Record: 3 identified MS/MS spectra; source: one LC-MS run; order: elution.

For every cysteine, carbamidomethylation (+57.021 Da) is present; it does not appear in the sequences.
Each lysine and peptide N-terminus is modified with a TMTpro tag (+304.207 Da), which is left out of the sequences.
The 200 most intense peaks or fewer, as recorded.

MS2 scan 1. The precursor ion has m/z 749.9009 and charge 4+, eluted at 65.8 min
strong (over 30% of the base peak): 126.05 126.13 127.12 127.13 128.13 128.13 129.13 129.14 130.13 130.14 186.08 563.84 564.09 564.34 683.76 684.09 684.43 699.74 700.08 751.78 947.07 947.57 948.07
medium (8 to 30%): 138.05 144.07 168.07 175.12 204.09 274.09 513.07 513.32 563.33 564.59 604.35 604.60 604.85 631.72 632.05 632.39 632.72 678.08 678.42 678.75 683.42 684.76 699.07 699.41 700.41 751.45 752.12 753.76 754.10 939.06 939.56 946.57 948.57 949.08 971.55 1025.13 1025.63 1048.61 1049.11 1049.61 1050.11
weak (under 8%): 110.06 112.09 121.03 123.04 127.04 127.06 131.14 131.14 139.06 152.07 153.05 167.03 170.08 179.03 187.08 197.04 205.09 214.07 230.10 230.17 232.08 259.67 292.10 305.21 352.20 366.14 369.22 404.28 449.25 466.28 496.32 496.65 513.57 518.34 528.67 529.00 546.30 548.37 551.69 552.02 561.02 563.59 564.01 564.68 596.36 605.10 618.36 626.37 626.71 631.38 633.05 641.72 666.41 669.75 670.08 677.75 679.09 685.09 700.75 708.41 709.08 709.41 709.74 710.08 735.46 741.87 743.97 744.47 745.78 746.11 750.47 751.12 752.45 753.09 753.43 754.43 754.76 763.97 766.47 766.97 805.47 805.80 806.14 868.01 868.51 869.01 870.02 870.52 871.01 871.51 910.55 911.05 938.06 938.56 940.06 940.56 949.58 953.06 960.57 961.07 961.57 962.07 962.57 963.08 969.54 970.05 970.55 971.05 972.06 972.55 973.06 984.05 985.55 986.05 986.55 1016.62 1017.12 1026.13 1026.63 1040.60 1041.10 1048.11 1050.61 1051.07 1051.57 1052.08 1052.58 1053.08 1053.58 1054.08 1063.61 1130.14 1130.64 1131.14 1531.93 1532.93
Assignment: GRPPKLT(+947.32)QPPPPR (90%)
Theoretical neutral mass: 2995.5734 Da
Backbone bonds with an ion: 5 of 12
Neutral mass: 2995.574 Da
Matched peaks:
112.09 imm R-NH3
126.13 reporter ion
127.12 reporter ion
127.13 reporter ion
128.13 reporter ion
128.13 reporter ion
129.13 reporter ion
129.14 reporter ion
130.13 reporter ion
130.14 reporter ion
131.14 reporter ion
131.14 reporter ion
138.05 ox HexNAc fragment
139.06 ox HexNAc fragment+i
144.07 ox HexNAc fragment
168.07 ox HexNAc-2H2O
175.12 y1
186.08 ox HexNAc-H2O
187.08 ox HexNAc-H2O+i
204.09 ox HexNAc
205.09 ox HexNAc+i
259.67 b2^2
274.09 ox NeuAc-H2O
292.10 ox NeuAc
305.21 intact tag
352.20 y3-NH3
366.14 ox HexHexNAc
369.22 y3
449.25 y4-NH3
466.28 y4
496.32 b8^3
496.65 b8^3+i
513.07 Y0^4
513.32 Y0^4+i
513.57 Y0^4+2i
518.34 b2
528.67 b9^3
529.00 b9^3+i
546.30 y5-NH3
561.02 b10^3
563.33 y5
563.84 Y1^4
564.09 Y1^4+i
564.34 Y1^4+2i
564.59 Y1^4+3i
683.76 Y0^3
684.09 Y0^3+i
684.43 Y0^3+2i
684.76 Y0^3+3i
735.46 b8-NH3^2
743.97 b8^2
744.47 b8^2+i
766.47 y11^2
766.97 y11^2+i
1025.13 Y0^2
1025.63 Y0^2+i
1026.13 Y0^2+2i
1026.63 Y0^2+3i
1531.93 y11
1532.93 y11+i

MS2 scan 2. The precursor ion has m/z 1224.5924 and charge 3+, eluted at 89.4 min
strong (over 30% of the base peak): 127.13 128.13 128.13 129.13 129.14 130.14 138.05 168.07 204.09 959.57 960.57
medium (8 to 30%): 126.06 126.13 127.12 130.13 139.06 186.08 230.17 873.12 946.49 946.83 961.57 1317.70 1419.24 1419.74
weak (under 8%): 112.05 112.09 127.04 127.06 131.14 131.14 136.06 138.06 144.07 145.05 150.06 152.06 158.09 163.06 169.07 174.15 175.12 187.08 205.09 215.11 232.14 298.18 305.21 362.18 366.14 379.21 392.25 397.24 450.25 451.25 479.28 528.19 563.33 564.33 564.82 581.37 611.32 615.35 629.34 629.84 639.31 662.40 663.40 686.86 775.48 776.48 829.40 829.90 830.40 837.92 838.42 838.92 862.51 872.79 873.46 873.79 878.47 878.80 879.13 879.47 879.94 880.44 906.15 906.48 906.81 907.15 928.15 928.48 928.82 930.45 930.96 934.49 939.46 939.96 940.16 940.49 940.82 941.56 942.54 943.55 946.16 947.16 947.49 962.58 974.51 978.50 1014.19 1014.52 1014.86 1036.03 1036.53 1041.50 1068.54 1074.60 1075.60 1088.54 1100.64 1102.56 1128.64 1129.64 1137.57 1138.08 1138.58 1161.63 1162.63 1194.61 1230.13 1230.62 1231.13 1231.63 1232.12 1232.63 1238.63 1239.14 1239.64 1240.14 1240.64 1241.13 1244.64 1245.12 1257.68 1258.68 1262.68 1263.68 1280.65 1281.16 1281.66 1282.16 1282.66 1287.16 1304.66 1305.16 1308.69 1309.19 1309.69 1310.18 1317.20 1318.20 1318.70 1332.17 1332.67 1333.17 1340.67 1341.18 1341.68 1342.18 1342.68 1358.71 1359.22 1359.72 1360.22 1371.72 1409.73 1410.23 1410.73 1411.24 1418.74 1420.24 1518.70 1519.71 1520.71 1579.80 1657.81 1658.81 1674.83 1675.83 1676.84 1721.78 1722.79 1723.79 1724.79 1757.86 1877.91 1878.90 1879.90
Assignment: SSCGKENTSDPSLVIAFGR, glycosylated (about 1038 Da of glycan, composition uncertain) (90%)
Neutral mass: 3670.755 Da
Matched peaks:
112.09 imm R-NH3
126.13 reporter ion
127.12 reporter ion
127.13 reporter ion
128.13 reporter ion
128.13 reporter ion
129.13 reporter ion
129.14 reporter ion
130.13 reporter ion
130.14 reporter ion
131.14 reporter ion
131.14 reporter ion
138.05 ox HexNAc fragment
139.06 ox HexNAc fragment+i
144.07 ox HexNAc fragment
158.09 y1-NH3
168.07 ox HexNAc-2H2O
169.07 ox HexNAc-2H2O+i
175.12 y1
186.08 ox HexNAc-H2O
187.08 ox HexNAc-H2O+i
204.09 ox HexNAc
205.09 ox HexNAc+i
215.11 y2-NH3
232.14 y2
298.18 internal PSL
305.21 intact tag
362.18 y3-NH3
366.14 ox HexHexNAc
379.21 y3
392.25 b1
397.24 internal PSLV
450.25 y4
451.25 y4+i
479.28 b2
563.33 y5
564.33 y5+i
581.37 internal PSLVIA
629.34 b6^2
629.84 b6^2+i
639.31 b3
662.40 y6
663.40 y6+i
775.48 y7
776.48 y7+i
829.40 b10-NH3^2
829.90 b10-NH3^2+i
830.40 b10-NH3^2+2i
837.92 b10^2
838.42 b10^2+i
838.92 b10^2+2i
878.47 Y0^3
878.80 Y0^3+i
879.13 Y0^3+2i
879.47 Y0^3+3i
941.56 y9-H2O
942.54 y9-NH3
943.55 y9-NH3+i
946.16 Y1^3
946.49 Y1^3+i
946.83 Y1^3+2i
947.16 Y1^3+3i
959.57 y9
960.57 y9+i
961.57 y9+2i
962.58 y9+3i
1074.60 y10
1075.60 y10+i
1100.64 a5
1128.64 b5
1129.64 b5+i
1161.63 y11
1162.63 y11+i
1257.68 b6
1258.68 b6+i
1262.68 y12
1263.68 y12+i
1317.20 Y0^2
1317.70 Y0^2+i
1318.20 Y0^2+2i
1318.70 Y0^2+3i
1418.74 Y1^2
1419.24 Y1^2+i
1419.74 Y1^2+2i
1420.24 Y1^2+3i
1674.83 b10
1675.83 b10+i
1676.84 b10+2i

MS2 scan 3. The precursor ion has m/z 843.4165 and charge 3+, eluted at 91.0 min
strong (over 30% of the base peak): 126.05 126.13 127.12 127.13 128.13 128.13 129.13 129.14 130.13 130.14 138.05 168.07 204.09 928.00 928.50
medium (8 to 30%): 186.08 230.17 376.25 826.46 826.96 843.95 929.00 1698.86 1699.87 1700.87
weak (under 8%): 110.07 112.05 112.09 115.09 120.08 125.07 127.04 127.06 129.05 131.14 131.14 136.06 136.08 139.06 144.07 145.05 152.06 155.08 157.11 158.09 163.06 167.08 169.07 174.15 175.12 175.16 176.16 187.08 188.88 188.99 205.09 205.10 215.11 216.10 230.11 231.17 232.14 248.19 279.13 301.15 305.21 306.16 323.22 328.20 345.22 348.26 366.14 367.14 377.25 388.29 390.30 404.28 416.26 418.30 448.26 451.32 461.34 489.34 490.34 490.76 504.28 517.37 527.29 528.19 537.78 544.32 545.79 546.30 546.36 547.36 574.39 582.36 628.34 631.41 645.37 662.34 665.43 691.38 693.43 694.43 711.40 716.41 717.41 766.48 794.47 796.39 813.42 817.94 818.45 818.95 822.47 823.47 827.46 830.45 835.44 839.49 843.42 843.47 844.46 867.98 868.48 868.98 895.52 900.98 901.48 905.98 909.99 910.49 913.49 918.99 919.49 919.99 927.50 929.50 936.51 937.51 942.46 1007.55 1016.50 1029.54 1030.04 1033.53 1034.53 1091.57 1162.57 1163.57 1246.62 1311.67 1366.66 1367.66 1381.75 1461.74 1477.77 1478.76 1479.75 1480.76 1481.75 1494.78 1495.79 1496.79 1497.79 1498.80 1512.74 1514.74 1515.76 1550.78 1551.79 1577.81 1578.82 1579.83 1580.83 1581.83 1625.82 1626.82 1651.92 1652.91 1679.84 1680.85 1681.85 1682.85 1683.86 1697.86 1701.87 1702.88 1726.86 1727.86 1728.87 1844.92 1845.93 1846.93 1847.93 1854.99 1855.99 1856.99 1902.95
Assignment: ALGFENATQALGR carrying about 876 Da of N-glycan of unsettled composition (90%)
Neutral mass: 2527.228 Da
Matched peaks:
112.09 imm R-NH3
120.08 imm F
126.13 reporter ion
127.12 reporter ion
127.13 reporter ion
128.13 reporter ion
128.13 reporter ion
129.13 reporter ion
129.14 reporter ion
130.13 reporter ion
130.14 reporter ion
131.14 reporter ion
131.14 reporter ion
138.05 ox HexNAc fragment
139.06 ox HexNAc fragment+i
144.07 ox HexNAc fragment
157.11 y1-H2O
158.09 y1-NH3
168.07 ox HexNAc-2H2O
169.07 ox HexNAc-2H2O+i
175.12 y1
186.08 ox HexNAc-H2O
187.08 ox HexNAc-H2O+i
204.09 ox HexNAc
205.09 ox HexNAc+i
205.10 internal GF
215.11 y2-NH3
230.11 internal TQ
232.14 y2
301.15 internal ATQ
305.21 intact tag
345.22 y3
348.26 a1
366.14 ox HexHexNAc
367.14 ox HexHexNAc+i
376.25 b1
377.25 b1+i
416.26 y4
461.34 a2
489.34 b2
490.34 b2+i
528.19 ox Hex2HexNAc
544.32 y5
546.36 b3
547.36 b3+i
628.34 y6-NH3
645.37 y6
665.43 a4
693.43 b4
694.43 b4+i
716.41 y7
717.41 y7+i
794.47 a5
813.42 y8-NH3
822.47 b5
823.47 b5+i
826.46 Y0^2
826.96 Y0^2+i
827.46 Y0^2+2i
843.42 precursor^3
928.00 Y1^2
928.50 Y1^2+i
929.00 Y1^2+2i
929.50 Y1^2+3i
936.51 b6
937.51 b6+i
1007.55 b7
1029.54 Y2^2
1030.04 Y2^2+i
1651.92 Y0
1652.91 Y0+i
1854.99 Y1
1855.99 Y1+i
1856.99 Y1+2i

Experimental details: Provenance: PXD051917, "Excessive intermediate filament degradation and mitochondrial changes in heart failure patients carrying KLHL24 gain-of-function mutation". Organism: Homo sapiens. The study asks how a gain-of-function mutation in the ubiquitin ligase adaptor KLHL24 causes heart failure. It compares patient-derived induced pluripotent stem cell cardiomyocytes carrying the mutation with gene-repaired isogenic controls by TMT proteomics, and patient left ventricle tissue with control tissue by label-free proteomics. The peptides result from digestion with trypsin. Spectra were acquired by HCD fragmentation; the instrument was Orbitrap Exploris 480.